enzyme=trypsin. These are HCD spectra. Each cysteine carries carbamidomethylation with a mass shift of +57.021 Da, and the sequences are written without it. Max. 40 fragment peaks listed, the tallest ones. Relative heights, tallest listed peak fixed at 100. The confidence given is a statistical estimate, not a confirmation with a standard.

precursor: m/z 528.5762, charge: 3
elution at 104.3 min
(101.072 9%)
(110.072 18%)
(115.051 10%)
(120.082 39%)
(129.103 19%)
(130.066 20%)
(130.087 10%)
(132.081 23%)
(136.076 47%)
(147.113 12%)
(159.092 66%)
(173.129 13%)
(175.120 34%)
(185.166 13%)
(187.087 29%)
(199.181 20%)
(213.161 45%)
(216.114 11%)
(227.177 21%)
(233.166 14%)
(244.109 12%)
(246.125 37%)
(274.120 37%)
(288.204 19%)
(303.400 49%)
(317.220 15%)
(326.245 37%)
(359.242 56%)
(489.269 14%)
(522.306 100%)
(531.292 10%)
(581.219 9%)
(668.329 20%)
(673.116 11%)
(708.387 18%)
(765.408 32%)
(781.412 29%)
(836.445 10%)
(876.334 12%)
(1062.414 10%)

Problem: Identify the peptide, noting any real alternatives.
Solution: GSN[Deamidated]HYGMAGWYAIR
Confidence: 0.85
Close rivals: -

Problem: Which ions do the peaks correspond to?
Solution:
| m/z | ion |
|---|---|
| 110.07 | Imm-H |
| 136.08 | Imm-Y |
| 159.09 | Imm-W |
| 175.12 | y_1 |
| 216.11 | int(GW-28) |
| 244.11 | int(GW) |
| 288.20 | y_2 |
| 359.24 | y_3 |
| 522.31 | y_4 |
| 708.39 | y_5 |
| 765.41 | y_6 |
| 836.45 | y_7 |
| 876.33 | b_9 |
| 1062.41 | b_10 |

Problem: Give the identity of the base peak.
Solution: The signal at m/z 522.306 is annotated y_4: the last 4 residues (YAIR), charge 1+.